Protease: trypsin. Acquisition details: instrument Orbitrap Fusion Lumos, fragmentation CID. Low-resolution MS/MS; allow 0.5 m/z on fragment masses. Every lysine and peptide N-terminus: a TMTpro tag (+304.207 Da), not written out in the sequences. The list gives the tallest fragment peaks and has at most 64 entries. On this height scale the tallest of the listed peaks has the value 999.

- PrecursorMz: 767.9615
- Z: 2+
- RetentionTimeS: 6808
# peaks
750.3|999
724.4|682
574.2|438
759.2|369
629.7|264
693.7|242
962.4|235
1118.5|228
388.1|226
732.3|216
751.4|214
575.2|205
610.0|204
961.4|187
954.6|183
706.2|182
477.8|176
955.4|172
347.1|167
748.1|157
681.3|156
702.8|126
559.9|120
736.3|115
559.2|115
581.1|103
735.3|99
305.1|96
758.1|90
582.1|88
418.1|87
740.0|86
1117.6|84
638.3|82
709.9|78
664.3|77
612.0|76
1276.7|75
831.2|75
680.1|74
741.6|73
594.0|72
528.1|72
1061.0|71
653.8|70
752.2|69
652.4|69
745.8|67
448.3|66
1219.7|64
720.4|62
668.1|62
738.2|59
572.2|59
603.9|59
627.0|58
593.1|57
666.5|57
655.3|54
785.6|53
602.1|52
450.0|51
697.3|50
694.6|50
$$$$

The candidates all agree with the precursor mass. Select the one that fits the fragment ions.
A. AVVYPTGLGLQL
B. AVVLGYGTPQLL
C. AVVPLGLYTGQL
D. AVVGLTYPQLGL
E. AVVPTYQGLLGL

Best fit: C

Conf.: 0.99
Ions assigned: [(418.1, "y4"), (574.2, "b3"), (575.2, "b3 M+1"), (581.1, "y5"), (759.2, "p-H2O++"), (954.6, "b7"), (961.4, "y9"), (1117.6, "b8")]